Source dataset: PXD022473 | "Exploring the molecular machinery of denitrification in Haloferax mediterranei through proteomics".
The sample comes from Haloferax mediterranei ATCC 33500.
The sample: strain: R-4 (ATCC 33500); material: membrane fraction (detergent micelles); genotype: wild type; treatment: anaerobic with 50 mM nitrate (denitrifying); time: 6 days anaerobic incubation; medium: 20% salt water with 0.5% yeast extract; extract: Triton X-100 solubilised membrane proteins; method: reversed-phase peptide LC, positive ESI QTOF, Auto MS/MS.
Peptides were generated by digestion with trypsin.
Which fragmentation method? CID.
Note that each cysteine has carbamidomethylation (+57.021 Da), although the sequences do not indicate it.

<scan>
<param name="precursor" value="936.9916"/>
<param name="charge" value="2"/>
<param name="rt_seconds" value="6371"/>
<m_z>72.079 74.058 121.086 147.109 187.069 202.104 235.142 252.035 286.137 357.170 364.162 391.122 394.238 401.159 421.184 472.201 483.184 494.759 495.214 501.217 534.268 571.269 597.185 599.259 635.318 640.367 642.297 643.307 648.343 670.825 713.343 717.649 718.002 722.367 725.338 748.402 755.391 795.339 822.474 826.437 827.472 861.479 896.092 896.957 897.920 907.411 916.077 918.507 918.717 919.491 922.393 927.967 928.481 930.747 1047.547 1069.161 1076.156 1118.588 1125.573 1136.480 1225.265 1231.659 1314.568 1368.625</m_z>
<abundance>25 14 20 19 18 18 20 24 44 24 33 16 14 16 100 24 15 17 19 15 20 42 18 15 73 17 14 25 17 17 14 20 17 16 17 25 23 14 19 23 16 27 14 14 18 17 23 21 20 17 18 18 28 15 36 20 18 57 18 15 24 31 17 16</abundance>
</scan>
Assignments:
imm V	72.079
imm T	74.058
b2	187.069
b3	286.137
y3	364.162
y4	421.184
y5	534.268
b6	571.269
y6	635.318
b7	642.297
y7	748.402
b8	755.391
b9	826.437
y8	861.479
y9	918.507
precursor-H2O^2	927.967
precursor-NH3^2	928.481
y10	1047.547
y11	1118.588
b12	1125.573
y12	1231.659
Best candidate: DAVVDAALAEGLLTLGCGK [99%]
Error: +1.3 ppm | Explained intensity: 47% | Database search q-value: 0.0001 | Protein: 4-aminobutyrate aminotransferase (gabT, I3R6J3) | Protein positions: 385-403 | Measured neutral mass: 1871.969 Da | Residues whose order the peaks leave open: D1-A2, V4-A6, C17-K19